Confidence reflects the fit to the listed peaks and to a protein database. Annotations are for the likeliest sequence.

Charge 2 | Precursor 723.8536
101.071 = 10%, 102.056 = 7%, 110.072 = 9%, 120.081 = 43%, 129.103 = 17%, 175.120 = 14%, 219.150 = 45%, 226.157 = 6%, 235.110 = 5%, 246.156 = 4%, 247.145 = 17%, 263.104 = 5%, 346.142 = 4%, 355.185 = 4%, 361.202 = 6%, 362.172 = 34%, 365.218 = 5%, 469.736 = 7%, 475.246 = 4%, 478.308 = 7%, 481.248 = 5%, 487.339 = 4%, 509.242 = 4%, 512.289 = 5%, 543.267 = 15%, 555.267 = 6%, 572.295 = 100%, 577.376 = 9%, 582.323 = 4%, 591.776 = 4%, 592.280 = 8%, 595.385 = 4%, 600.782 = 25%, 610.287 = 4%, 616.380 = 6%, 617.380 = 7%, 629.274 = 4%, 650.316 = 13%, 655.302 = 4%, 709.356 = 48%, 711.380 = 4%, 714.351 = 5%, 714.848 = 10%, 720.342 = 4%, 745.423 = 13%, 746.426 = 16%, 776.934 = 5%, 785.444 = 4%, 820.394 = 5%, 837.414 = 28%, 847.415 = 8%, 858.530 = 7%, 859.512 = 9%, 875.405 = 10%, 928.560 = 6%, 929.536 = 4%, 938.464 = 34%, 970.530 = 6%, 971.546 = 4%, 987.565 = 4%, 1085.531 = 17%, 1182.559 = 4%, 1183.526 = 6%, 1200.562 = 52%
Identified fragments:
572.295: y4
1200.562: y9
709.356: y5
219.150: a2
120.081: imm(F)
938.464: y7
362.172: b3
837.414: y6
600.782: y9 2+
247.145: b2
1085.531: y8
543.267: y8 2+
175.120: y1
650.316: y10 2+
875.405: b7
714.848: p-H2O 2+
101.071: imm(Q)
110.072: imm(H)
847.415: a7
592.280: b5-H2O
469.736: y7 2+
555.267: y4-NH3
1183.526: y9-NH3
361.202: y2
481.248: a4
235.110: int DF-CO
263.104: int DF
820.394: y6-NH3
610.287: b5
355.185: y5 2+
509.242: b4
1182.559: y9-H2O
720.342: b6-H2O
475.246: y3
591.776: y9-H2O 2+
Candidate: FVDFTQHPNWR
Match confidence: high, 99%
Alternative assignments: n/a
Elemental formula: C68H91N19O17
Monoisotopic mass: 1445.6840 Da
Explained intensity: 77%
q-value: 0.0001
Measured neutral mass: 1445.693 Da
Order taken from the database: none

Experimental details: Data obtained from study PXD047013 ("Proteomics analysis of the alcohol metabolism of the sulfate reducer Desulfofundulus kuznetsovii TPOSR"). The sample is from Desulfofundulus sp. TPOSR. Conditions of this sample: strain: TPOSR (DSM 110707); genome: GCF_011393055.1; material: cells; treatment: lactate (20 mM) as electron donor; time: mid-exponential phase. Digestion protease: trypsin. MS2 spectra: HCD, acquired on Orbitrap Exploris 480.